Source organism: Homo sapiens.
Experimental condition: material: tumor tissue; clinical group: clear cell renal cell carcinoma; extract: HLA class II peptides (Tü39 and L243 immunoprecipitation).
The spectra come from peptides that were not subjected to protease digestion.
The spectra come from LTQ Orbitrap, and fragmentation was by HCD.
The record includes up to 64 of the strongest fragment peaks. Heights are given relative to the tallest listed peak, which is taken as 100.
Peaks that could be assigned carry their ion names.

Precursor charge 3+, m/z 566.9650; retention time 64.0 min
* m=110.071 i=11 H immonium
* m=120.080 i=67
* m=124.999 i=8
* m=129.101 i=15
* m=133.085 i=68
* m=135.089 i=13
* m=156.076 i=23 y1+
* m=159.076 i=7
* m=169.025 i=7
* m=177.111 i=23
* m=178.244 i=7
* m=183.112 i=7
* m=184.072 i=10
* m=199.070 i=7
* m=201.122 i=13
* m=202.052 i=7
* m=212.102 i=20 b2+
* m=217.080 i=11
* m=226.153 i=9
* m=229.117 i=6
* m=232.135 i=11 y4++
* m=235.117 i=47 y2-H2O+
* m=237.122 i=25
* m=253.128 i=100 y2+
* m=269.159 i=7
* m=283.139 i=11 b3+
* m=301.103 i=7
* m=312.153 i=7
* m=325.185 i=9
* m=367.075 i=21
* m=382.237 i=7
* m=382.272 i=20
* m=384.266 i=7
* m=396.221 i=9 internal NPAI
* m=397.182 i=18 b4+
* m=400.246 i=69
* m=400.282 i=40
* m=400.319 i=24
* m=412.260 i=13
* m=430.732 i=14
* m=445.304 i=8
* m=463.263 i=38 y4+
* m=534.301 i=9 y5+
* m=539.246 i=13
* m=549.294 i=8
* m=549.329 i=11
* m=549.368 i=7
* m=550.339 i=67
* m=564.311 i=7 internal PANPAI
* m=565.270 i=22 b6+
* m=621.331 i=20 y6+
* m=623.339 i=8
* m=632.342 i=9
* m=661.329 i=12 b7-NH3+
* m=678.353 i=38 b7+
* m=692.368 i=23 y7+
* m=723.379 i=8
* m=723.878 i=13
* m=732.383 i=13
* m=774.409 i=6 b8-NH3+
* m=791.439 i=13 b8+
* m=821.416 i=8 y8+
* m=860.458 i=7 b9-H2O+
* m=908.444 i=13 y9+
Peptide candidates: {"NPANPAILSEASAPIPH": 0.99}
Formula: C75H119N21O24; Error: -0.3 ppm; Backbone bonds with an ion: 13 of 16; Protein: Syntenin-1 (SDCBP, O00560); Location: 25-41; Neutral mass: 1697.873 Da; Residues the ladder does not order: N1-P2, P5-A6, P14-I15